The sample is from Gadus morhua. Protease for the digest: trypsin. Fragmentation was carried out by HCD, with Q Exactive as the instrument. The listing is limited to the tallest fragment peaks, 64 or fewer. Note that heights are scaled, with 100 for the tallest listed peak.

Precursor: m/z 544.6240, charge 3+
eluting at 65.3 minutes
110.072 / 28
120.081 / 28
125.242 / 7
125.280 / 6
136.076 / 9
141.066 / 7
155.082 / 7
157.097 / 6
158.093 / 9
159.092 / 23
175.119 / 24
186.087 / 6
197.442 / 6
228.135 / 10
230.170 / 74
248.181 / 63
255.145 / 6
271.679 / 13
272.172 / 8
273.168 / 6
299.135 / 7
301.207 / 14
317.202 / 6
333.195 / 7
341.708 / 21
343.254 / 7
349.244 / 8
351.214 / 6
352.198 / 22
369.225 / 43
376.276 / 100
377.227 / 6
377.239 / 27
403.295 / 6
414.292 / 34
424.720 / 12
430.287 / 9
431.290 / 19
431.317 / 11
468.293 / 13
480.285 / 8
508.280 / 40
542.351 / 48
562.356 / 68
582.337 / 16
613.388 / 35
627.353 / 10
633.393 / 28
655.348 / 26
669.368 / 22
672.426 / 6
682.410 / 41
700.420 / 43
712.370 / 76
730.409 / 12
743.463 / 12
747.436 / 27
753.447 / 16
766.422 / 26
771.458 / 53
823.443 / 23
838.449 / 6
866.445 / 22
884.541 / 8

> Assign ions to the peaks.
{"712.370": "b(4)", "230.170": "intact tag", "369.225": "y(3)", "508.280": "b(2)", "120.081": "F immonium", "377.239": "b(1)", "655.348": "b(3)", "766.422": "y(7)", "175.119": "y(1)", "823.443": "y(8)", "669.368": "y(6)", "866.445": "b(6)", "352.198": "y(3)-NH3", "582.337": "y(5)", "468.293": "y(4)", "627.353": "a(3)", "158.093": "y(1)-NH3", "480.285": "a(2)", "272.172": "y(2)", "349.244": "a(1)", "299.135": "internal PSN", "255.145": "y(2)-NH3", "351.214": "y(3)-H2O", "838.449": "a(6)"}

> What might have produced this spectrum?
[TMT6plex]-FMFGPGPSNVPPR (near certain)
Probable co-eluting peptide: [TMT6plex]-ALQASALNAWK[TMT6plex] (3+, m/z 544.33): y(1) 376.276, b(2) 414.292, b(3) 542.351, y(2) 562.356, b(4) 613.388, y(3) 633.393, b(5) 700.420, y(4) 747.436, b(6) 771.458, b(7) 884.541